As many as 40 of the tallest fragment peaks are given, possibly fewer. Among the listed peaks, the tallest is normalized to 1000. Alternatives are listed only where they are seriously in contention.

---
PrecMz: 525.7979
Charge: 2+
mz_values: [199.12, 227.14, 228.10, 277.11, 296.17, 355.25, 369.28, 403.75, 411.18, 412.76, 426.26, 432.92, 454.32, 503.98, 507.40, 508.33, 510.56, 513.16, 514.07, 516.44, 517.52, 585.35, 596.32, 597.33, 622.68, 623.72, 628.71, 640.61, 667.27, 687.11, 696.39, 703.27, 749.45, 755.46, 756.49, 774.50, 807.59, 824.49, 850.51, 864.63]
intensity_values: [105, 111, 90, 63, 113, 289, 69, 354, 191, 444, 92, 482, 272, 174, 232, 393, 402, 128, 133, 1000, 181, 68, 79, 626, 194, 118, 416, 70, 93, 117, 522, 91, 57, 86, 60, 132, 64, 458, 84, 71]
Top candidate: LLQVSVDDR[Label:13C(6)], 0.99
Elemental formula: C38[13C]6H77N13O16
Precursor mass error: -0.0 ppm
Bond coverage: 5 of 8
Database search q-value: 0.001
Protein's organism: Homo sapiens
Fragment matches: 296.17: y2; 411.18: y3; 597.33: y5; 696.39: y6; 824.49: y7; 412.76: y7^2; 227.14: b2; 355.25: b3; 454.32: b4; 640.61: b6; 755.46: b7; 199.12: a2; 516.44: parent-18^2

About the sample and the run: Sample origin: Homo sapiens. Recorded for this sample: strain: Flp-In T-REx 293; material: cells; time: 3 h induction. The protease used was trypsin. The mass spectrometer used for acquisition was LTQ Orbitrap Elite. Expect fragment mass errors of up to 0.5 m/z.